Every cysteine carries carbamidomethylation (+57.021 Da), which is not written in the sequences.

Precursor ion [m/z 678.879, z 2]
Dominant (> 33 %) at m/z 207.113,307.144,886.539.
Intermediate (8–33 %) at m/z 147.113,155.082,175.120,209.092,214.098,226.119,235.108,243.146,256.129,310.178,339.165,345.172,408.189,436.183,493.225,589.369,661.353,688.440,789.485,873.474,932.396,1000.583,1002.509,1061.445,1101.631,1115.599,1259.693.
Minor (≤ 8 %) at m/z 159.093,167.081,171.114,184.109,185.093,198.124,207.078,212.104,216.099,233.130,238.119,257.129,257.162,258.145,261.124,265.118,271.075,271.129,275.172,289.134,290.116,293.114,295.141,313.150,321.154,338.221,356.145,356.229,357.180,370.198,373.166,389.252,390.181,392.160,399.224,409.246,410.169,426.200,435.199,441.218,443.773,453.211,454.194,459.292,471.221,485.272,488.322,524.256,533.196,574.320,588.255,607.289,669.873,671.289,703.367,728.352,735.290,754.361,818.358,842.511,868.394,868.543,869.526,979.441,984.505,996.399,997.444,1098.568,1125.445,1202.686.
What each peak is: [(155.08, "b2"), (175.12, "y1"), (238.12, "b3-H2O"), (256.13, "b3"), (295.14, "int. TNP-H2O"), (313.15, "int. TNP"), (339.17, "b4-H2O"), (357.18, "b4"), (389.25, "y3"), (399.22, "int. PTVT"), (443.77, "y8^2"), (453.21, "b5-H2O"), (454.19, "b5-NH3"), (471.22, "b5"), (488.32, "y4"), (589.37, "y5"), (669.87, "precursor-H2O^2"), (688.44, "y6"), (789.49, "y7"), (886.54, "y8"), (1000.58, "y9"), (1101.63, "y10"), (1202.69, "y11"), (1259.69, "y12")]
Match: PGTTNPTVTVTLR
Confidence: 0.99
Alternative assignments: n/a
Modified residues: none
Calculated mass: 1355.7409 Da
Observed mass: 1355.743 Da
Order not shown by the fragments: T11-L12

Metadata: Biological source: Bombyx mori. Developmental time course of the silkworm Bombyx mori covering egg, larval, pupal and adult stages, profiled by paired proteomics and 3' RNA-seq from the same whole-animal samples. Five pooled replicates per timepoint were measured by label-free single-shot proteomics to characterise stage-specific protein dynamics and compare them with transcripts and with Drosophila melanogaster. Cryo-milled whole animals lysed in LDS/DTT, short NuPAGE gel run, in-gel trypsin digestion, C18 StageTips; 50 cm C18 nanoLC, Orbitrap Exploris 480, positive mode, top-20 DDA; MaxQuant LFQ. The sample: material: whole animal; time: pupa, day 3 post-pupation; stage: pupa. Digestion enzyme: trypsin. Spectra were acquired by HCD fragmentation; the instrument was Orbitrap Exploris 480.